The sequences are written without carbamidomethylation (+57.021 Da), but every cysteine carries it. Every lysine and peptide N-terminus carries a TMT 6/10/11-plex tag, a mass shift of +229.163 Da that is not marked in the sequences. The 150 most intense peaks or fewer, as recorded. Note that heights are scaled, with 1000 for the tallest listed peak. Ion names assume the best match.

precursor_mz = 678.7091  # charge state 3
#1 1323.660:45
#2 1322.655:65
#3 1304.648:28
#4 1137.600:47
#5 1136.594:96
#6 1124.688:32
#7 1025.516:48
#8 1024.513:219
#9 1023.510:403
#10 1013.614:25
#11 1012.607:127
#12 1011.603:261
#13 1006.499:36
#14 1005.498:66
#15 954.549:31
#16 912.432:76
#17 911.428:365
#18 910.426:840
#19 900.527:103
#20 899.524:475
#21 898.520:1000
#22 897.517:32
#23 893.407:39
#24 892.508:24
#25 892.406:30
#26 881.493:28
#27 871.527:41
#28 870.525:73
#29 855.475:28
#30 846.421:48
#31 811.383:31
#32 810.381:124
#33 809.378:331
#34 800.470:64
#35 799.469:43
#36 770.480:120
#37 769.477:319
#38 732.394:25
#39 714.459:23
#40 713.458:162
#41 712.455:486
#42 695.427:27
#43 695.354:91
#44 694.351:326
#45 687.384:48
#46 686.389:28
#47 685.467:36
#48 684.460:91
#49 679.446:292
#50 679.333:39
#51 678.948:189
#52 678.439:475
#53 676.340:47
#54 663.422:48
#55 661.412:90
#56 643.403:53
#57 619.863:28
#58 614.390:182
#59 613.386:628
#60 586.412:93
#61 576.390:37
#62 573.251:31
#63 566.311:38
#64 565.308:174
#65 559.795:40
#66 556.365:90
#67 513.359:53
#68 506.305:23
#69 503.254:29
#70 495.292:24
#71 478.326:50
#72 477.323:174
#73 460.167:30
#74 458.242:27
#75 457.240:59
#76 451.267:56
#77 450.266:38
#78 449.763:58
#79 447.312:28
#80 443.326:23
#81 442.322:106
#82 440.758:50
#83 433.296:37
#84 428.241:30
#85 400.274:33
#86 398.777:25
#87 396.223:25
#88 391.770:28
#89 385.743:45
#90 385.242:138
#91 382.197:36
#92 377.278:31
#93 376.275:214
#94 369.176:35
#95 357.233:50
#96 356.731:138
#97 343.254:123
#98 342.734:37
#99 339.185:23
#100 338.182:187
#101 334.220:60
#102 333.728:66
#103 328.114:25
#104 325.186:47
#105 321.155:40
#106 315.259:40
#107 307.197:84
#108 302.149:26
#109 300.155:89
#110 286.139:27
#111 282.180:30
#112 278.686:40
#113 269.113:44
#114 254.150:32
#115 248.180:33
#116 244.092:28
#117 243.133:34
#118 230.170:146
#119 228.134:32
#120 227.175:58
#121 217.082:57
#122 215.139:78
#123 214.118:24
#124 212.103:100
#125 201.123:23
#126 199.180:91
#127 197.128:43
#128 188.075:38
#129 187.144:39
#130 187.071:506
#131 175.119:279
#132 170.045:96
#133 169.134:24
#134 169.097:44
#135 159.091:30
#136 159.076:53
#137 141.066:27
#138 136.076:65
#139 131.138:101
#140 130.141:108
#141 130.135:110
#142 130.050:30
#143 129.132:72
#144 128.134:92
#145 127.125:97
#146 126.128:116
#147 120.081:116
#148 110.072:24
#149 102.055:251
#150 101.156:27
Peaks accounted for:
mz,ion
102.055,E immonium
126.128,reporter ion
127.125,reporter ion
128.134,reporter ion
129.132,reporter ion
130.135,reporter ion
130.141,reporter ion
131.138,reporter ion
136.076,Y immonium
159.076,GE-CO internal
175.119,y(1)
187.071,GE internal
187.144,LT-CO internal
188.075,GE internal iso1
197.128,LT-H2O internal
199.180,LL-CO internal
214.118,VN internal
215.139,LT internal
217.082,TD internal
227.175,LL internal
228.134,NL internal
230.170,intact tag
243.133,EL internal
244.092,EN internal
286.139,VGE internal
300.155,GEL internal
315.259,a(1)
321.155,y(2)-NH3
338.182,y(2)
339.185,y(2) iso1
343.254,b(1)
442.322,b(2)
443.326,b(2) iso1
451.267,y(3)
460.167,TDEN internal
503.254,y(8)-H2O++
556.365,b(3)
559.795,y(9)-H2O++
565.308,y(4)
566.311,y(4) iso1
613.386,b(4)
614.390,b(4) iso1
676.340,y(5)-H2O
684.460,a(5)
685.467,a(5) iso1
694.351,y(5)
695.354,y(5) iso1
695.427,b(5)-NH3
712.455,b(5)
713.458,b(5) iso1
714.459,b(5) iso2
769.477,b(6)
770.480,b(6) iso1
809.378,y(6)
810.381,y(6) iso1
811.383,y(6) iso2
870.525,a(7)
871.527,a(7) iso1
881.493,b(7)-NH3
893.407,y(7)-NH3
898.520,b(7)
899.524,b(7) iso1
900.527,b(7) iso2
910.426,y(7)
911.428,y(7) iso1
912.432,y(7) iso2
1005.498,y(8)-H2O
1006.499,y(8)-H2O iso1
1011.603,b(8)
1012.607,b(8) iso1
1013.614,b(8) iso2
1023.510,y(8)
1024.513,y(8) iso1
1025.516,y(8) iso2
1124.688,b(9)
1136.594,y(9)
1137.600,y(9) iso1
1304.648,y(11)-H2O
1322.655,y(11)
1323.660,y(11) iso1
Peptide call: IVNGVGELLTDENLYR (confidence 99%)
Mods: only the fixed ones
Precursor mass error: +2.9 ppm
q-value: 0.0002
Protein: UDP-N-acetylglucosamine 2-epimerase (non-hydrolyzing) (DQK91_05400, A0A6P1ZKM9)
Position in protein: 331-346
Species: Oceanidesulfovibrio marinus
Measured neutral mass: 2033.105 Da
Stretches of unproven order: none

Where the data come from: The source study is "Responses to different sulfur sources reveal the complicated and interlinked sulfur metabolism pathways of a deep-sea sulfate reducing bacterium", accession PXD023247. The origin of the sample is Oceanidesulfovibrio marinus. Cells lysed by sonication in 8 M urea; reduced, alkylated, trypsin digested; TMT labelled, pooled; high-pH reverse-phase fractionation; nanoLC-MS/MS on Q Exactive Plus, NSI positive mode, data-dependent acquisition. Experimental condition: run type: fraction series; strain: CS1; material: cells. Proteins were cut into peptides with trypsin. Mass spectrometer Q Exactive Plus, fragmentation HCD.